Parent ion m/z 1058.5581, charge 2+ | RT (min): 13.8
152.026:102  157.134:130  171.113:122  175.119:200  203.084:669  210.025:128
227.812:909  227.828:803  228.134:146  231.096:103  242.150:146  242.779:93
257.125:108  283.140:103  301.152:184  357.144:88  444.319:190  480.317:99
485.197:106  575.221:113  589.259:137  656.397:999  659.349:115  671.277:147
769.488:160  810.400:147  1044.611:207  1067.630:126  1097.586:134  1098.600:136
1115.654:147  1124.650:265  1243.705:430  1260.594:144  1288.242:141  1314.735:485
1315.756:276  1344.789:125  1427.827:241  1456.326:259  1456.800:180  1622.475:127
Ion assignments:
| m/z | ion |
|---|---|
| 231.096 | b(2) |
| 242.150 | internal LAG |
| 357.144 | b(4)-H2O |
| 444.319 | y(4) |
| 485.197 | b(6)-H2O |
| 656.397 | y(6) |
| 671.277 | b(7)-H2O |
| 769.488 | y(7) |
| 1044.611 | y(9) |
| 1115.654 | y(10) |
| 1243.705 | y(12) |
| 1314.735 | y(13) |
| 1427.827 | y(14) |
Suggested sequence: ETSGAGWLAGAAFQIPDIALK
ID confidence: strong
Could also be: n/a
Mods: none
Molecular formula: C97H150N24O29
Mass error: +0.8 ppm
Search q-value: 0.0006
Observed mass: 2115.102 Da
Residues the ladder does not order: E1-T2, S3-W7, G10-A11, F13-Q14, P16-D17, I18-K21

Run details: Digestion was done with trypsin. Source instrument: Orbitrap Exploris 240.